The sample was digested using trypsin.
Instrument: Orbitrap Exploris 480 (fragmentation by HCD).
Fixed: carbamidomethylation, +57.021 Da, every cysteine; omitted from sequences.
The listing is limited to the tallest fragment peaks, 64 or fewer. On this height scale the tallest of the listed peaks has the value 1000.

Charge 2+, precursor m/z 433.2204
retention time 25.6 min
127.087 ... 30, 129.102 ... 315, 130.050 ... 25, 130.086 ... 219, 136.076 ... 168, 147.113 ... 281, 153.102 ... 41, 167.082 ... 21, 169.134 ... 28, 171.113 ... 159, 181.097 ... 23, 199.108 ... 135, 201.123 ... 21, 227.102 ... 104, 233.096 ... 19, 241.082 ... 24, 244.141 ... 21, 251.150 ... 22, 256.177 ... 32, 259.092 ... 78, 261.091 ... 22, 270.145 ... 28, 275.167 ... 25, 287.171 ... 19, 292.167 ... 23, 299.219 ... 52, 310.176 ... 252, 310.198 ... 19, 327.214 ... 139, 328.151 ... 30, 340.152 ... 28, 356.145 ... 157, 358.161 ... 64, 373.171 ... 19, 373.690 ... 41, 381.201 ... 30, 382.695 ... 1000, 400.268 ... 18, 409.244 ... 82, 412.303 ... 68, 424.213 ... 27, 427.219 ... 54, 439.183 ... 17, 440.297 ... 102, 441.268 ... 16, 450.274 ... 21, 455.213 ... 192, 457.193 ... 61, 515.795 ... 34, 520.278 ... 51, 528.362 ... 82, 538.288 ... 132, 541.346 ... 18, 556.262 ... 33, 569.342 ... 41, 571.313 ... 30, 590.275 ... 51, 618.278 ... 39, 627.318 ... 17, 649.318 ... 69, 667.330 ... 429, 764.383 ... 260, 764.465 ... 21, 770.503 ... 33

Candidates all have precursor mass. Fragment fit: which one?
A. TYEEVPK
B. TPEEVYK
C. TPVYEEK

Option B, TPEEVYK. Ion matches (b and y): 3 for A, 11 for B and 6 for C.

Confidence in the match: 99%
Peak assignments:
m/z 147.113: y1
m/z 310.176: y2
m/z 409.244: y3
m/z 538.288: y4
m/z 667.330: y5
m/z 764.383: y6
m/z 382.695: y6^2+
m/z 199.108: b2
m/z 328.151: b3
m/z 457.193: b4
m/z 556.262: b5
m/z 129.102: y1-H2O
m/z 130.086: y1-NH3
m/z 292.167: y2-H2O
m/z 520.278: y4-H2O
m/z 649.318: y5-H2O
m/z 373.690: y6-H2O^2+
m/z 181.097: b2-H2O
m/z 439.183: b4-H2O
m/z 171.113: a2
m/z 424.213: precursor-H2O^2+
m/z 227.102: internal-PE
m/z 241.082: internal-EE-H2O
m/z 259.092: internal-EE
m/z 340.152: internal-EEV-H2O
m/z 356.145: internal-PEE
m/z 358.161: internal-EEV
m/z 455.213: internal-PEEV
m/z 618.278: internal-PEEVY
m/z 136.076: immonium Y